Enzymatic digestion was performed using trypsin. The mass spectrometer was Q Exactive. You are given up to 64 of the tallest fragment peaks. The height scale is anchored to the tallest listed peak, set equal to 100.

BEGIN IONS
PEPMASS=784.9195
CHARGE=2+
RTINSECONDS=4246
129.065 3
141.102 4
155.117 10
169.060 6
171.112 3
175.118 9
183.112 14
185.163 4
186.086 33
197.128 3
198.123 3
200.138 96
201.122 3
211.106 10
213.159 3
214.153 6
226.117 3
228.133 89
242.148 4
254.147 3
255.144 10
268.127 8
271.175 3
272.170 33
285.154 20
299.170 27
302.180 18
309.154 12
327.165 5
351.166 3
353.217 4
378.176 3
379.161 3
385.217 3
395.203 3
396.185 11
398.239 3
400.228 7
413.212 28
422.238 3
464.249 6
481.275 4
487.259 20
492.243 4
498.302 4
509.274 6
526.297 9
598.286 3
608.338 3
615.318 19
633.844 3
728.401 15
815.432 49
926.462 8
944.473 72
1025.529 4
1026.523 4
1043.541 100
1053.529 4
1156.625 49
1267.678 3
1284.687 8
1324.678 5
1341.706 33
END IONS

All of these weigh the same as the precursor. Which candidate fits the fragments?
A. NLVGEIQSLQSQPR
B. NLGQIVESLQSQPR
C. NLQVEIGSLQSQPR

B, namely NLGQIVESLQSQPR.

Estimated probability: 99%
What each peak is:
int. LG 171.112
y1 175.118
int. SL-H2O 183.112
int. IV-CO 185.163
int. GQ 186.086
int. QP-CO 198.123
a2 200.138
int. SL 201.122
b2-NH3 211.106
int. IV 213.159
int. QI-CO 214.153
int. QP 226.117
b2 228.133
int. QI 242.148
y2-NH3 255.144
b3-NH3 268.127
y2 272.170
b3 285.154
int. LGQ 299.170
a4 385.217
b4-H2O 395.203
b4-NH3 396.185
int. GQIV 398.239
y3 400.228
b4 413.212
y4 487.259
a5 498.302
b5-NH3 509.274
b5 526.297
y5-NH3 598.286
b6-NH3 608.338
y5 615.318
y11-H2O²⁺ 633.844
y6 728.401
y7 815.432
y8-H2O 926.462
y8 944.473
y9-H2O 1025.529
y9-NH3 1026.523
y9 1043.541
y10 1156.625
y11 1284.687
y12-NH3 1324.678
y12 1341.706